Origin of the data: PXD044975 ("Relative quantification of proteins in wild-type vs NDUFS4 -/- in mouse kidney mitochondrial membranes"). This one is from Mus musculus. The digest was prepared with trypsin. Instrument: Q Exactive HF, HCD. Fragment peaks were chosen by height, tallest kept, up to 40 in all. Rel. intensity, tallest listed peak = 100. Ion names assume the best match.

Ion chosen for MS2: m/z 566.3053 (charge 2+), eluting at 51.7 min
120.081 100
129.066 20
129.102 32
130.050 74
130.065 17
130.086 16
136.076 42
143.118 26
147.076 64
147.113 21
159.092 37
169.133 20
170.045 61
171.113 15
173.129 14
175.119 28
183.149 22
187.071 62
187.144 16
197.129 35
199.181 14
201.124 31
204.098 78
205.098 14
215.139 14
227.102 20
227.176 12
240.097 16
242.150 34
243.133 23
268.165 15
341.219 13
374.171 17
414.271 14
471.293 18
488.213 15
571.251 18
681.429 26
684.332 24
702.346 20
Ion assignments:
* 147.076 = y1
* 204.098 = y2
* 702.346 = b6
* 129.066 = y1-H2O
* 130.050 = y1-NH3
* 187.071 = y2-NH3
* 684.332 = b6-H2O
* 183.149 = a2
* 374.171 = PEF internal
* 488.213 = PEFN internal
* 120.081 = immonium F
Peptide candidates:
1. IPEFNTIIGQ | medium, 75%
Measured neutral mass: 1130.596 Da